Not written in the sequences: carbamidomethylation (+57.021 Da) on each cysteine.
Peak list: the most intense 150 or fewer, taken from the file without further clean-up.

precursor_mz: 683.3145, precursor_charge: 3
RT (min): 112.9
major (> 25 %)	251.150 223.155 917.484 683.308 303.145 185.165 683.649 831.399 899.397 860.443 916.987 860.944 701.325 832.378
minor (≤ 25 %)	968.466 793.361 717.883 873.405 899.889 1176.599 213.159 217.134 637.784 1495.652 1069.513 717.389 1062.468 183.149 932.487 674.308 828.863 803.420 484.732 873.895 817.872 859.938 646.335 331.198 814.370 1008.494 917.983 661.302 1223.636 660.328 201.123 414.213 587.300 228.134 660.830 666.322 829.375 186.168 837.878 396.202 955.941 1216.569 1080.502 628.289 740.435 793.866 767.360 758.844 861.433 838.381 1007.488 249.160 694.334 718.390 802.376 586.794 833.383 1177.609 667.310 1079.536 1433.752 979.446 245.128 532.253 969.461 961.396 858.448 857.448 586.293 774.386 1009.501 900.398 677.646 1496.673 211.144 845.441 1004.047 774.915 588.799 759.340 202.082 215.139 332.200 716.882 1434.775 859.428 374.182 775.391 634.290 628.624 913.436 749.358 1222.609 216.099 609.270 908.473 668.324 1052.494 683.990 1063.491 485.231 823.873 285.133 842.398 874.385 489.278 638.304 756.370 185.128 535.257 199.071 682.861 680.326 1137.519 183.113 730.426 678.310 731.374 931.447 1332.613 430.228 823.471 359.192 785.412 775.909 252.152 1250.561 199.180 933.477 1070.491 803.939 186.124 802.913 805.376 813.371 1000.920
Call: HLYTADMFTHGIQ[Deamidated]SAAHF
ID confidence: confident
Competing matches: none
Mods: deamidation on Q13
Precursor error: -2.0 ppm
Matched intensity: 41%
Protein: Thioredoxin domain-containing protein 5 (TXNDC5, Q8NBS9)
Protein's organism: Homo sapiens
Neutral mass: 2046.922 Da
Residues the ladder does not order: T4-A5, H17-F18
Annotated peaks: y2 303.145, y3 374.182, y5 532.253, y6 661.302, y7 774.386, y8 831.399, y9 968.466, y9^2 484.732, y10 1069.513, y10^2 535.257, y11 1216.569, y12^2 674.308, y15^2 817.872, y16^2 899.397, y17^2 955.941, b2 251.150, b3 414.213, b5 586.293, b6 701.325, b7 832.378, b8 979.446, b9 1080.502, b10^2 609.270, b11^2 637.784, b12^2 694.334, b13^2 758.844, b14^2 802.376, b15^2 837.878, b16^2 873.405, y2-H2O 285.133, y7-H2O 756.370, y10-NH3 1052.494, b3-H2O 396.202, b7-H2O 814.370, b9-H2O 1062.468, b14-H2O^2 793.361, b15-H2O^2 828.863, a2 223.155, parent-NH3^3 677.646, b2 M+1 252.152, y9^2 M+1 485.231, b13^2 M+1 759.340, y7 M+1 775.391, b14-H2O^2 M+1 793.866, b7 M+1 833.383, b15^2 M+1 838.381, y9 M+1 969.461

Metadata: Taxon: Homo sapiens. Sample details: run type: fraction series; material: cell lysate tryptic digest; method: 2D SCX-RP UHPLC-MS/MS, long gradients; fraction: SCX 500 mM salt step. Dissociation method: HCD.